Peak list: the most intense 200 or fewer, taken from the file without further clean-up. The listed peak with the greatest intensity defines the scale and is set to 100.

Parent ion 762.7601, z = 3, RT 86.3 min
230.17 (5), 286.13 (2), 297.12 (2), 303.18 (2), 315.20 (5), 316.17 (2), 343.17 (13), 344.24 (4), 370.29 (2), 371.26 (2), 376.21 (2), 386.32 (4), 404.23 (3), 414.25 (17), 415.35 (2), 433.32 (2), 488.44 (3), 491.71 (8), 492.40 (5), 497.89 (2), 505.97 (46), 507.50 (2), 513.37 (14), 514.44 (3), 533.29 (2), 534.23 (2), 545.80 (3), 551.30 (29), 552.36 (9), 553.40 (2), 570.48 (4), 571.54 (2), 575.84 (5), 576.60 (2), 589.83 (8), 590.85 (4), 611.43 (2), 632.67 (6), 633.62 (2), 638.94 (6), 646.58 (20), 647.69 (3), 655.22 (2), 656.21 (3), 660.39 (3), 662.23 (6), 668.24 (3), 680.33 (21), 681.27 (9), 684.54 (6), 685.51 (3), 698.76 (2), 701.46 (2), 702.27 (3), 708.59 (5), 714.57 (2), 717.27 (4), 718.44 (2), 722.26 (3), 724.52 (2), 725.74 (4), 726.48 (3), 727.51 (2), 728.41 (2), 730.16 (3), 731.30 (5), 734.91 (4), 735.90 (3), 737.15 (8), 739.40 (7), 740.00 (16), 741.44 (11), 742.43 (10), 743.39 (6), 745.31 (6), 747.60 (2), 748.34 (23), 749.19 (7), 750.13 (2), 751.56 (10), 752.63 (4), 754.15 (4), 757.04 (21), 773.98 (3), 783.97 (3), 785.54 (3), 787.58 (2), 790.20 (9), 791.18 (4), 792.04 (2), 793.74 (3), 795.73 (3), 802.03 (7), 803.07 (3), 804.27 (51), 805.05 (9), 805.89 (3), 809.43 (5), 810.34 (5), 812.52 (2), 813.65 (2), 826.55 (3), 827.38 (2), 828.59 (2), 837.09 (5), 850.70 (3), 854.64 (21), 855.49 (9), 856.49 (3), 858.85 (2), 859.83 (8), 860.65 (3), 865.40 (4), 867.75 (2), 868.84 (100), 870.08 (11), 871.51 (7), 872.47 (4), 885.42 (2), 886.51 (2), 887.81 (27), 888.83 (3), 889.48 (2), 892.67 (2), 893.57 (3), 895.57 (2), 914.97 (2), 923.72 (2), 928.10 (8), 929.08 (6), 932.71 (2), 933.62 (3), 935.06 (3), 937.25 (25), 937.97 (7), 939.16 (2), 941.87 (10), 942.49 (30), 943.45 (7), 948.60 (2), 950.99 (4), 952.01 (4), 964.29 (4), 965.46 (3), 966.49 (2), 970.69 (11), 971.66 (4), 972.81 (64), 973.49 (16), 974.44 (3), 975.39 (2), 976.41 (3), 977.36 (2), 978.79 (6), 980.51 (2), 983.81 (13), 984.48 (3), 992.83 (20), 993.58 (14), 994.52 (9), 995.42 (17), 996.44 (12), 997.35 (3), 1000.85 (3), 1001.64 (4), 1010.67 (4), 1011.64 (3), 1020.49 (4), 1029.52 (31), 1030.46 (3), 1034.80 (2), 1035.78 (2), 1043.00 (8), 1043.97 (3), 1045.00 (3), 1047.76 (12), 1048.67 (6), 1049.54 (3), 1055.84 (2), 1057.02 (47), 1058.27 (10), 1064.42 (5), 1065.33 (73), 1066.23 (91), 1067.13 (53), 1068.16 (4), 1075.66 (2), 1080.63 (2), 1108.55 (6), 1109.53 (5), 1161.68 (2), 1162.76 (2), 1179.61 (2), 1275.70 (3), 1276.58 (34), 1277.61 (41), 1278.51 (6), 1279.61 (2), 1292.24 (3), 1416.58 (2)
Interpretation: [TMT6plex]-LAVGNGLRPAIWEEFTQR
Probability correct: 99%
Modifications: a TMT 6/10/11-plex tag on the N-terminus | Calculated monoisotopic mass: 2285.2483 Da | Explained intensity: 45% | From protein: Long-chain fatty acid transport protein 1 (Slc27a1, Q60714) | Location: 360-377 | Measured neutral mass: 2285.258 Da
Peaks accounted for:
404.23  y3
551.30  y4
680.33  y5
809.43  y6
995.42  y7
1108.55  y8
1179.61  y9
1276.58  y10
887.81  y15++
937.25  y16++
972.81  y17++
343.17  b1
414.25  b2
513.37  b3
741.44  b6
854.64  b7
1010.67  b8
505.97  b8++
589.83  b10++
646.58  b11++
804.27  b13++
868.84  b14++
942.49  b15++
992.83  b16++
1057.02  b17++
928.10  y16-H2O++
993.58  b8-NH3
1047.76  b17-H2O++
315.20  a1
757.04  parent-H2O+++
415.35  b2 M+1
514.44  b3 M+1
681.27  y5 M+1
855.49  b7 M+1
994.52  b8-NH3 M+1
996.44  y7 M+1
1011.64  b8 M+1
1109.53  y8 M+1

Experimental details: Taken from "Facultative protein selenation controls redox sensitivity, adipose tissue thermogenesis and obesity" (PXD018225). Taxon: Mus musculus. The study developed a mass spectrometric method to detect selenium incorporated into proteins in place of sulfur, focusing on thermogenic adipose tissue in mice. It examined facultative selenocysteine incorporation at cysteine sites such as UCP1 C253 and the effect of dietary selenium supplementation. Proteolysis: trypsin. Instrument: LTQ Orbitrap Velos; fragmentation: CID. Low-resolution MS/MS; allow 0.5 m/z on fragment masses.